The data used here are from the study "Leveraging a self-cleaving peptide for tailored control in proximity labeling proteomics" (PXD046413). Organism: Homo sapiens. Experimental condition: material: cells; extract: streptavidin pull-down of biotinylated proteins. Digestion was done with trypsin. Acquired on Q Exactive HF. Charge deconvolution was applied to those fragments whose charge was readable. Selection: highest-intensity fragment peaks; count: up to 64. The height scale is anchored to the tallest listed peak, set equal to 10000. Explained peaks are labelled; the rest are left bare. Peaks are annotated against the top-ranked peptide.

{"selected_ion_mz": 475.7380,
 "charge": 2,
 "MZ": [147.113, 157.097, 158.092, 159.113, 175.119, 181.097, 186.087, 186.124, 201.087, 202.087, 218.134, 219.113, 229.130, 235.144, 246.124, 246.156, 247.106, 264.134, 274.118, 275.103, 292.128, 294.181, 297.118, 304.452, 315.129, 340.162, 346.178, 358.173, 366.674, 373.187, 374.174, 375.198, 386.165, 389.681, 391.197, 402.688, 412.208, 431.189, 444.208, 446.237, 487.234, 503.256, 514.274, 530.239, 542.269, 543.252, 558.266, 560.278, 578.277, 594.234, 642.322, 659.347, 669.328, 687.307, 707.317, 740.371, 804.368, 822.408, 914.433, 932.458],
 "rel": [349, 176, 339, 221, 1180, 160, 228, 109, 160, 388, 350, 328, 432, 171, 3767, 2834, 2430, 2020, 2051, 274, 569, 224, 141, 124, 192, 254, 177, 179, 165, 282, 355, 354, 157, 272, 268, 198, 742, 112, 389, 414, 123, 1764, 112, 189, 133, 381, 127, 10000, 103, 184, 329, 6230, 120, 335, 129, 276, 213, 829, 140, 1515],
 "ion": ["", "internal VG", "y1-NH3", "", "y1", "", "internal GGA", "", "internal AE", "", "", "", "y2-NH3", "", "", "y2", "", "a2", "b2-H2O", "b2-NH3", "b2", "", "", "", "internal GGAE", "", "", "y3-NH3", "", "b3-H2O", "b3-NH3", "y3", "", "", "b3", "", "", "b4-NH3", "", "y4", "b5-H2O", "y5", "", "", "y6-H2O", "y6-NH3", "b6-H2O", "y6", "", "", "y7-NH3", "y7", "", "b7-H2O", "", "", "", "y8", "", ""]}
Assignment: QYVGGAEAR 0.99
Modifications: none
Mass error: -0.3 ppm
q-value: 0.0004
Protein match: Streptavidin (P22629)
Protein positions: 119-127
Protein's organism: Streptomyces avidinii
Cleavage: one end was not made by the enzyme